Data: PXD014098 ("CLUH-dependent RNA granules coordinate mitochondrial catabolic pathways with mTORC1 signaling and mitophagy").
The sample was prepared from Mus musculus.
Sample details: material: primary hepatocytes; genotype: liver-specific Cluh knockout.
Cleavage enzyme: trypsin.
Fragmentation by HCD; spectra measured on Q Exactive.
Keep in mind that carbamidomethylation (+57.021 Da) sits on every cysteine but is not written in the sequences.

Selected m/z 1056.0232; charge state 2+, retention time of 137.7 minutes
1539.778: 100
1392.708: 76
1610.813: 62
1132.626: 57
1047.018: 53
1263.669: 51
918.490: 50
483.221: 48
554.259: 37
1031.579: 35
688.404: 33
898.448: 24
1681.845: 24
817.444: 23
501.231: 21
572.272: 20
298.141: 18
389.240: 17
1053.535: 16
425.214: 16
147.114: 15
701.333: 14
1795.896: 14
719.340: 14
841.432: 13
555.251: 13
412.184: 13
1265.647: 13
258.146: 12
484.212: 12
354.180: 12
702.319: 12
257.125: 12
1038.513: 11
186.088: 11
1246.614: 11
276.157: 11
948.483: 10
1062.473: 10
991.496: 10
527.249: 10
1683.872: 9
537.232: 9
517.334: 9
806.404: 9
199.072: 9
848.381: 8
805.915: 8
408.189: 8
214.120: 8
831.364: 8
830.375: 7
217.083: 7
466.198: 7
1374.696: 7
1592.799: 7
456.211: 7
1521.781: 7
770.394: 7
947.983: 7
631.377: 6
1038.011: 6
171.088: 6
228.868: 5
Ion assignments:
y1	147.11
internal NA	186.09
b2-18	199.07
internal VN	214.12
b2	217.08
internal NAA	257.13
y2-18	258.15
y2	276.16
b3-18	298.14
y3	389.24
b4-18	412.18
b5-18	483.22
b5-17	484.21
b5	501.23
y4	517.33
b6-18	554.26
b6-17	555.25
b6	572.27
y5	631.38
y6	688.40
b7-18	701.33
b7-17	702.32
b7	719.34
y13^2	770.39
y14^2	805.92
y7	817.44
b8-18	830.38
b8-17	831.36
y15^2	841.43
b8	848.38
y16^2	898.45
y8	918.49
y17^2	947.98
y17^2 13C	948.48
y18^2	991.50
y9	1031.58
p-18^2	1047.02
b10-18	1062.47
y10	1132.63
y11	1263.67
y12-18	1374.70
y12	1392.71
y13-18	1521.78
y13	1539.78
y14-18	1592.80
y14	1610.81
y15	1681.85
y16	1795.90
Suggested sequence: ESVNAAFEMTLTEGNKLEK
Reliability: 0.99
Molecular formula: C90H147N23O33S | Theoretical neutral mass: 2110.0252 Da | Bond coverage: 18 of 18 | Protein match: Enoyl-CoA hydratase, mitochondrial (Echs1, Q8BH95) | Organism: Mus musculus | Residues whose order the peaks leave open: none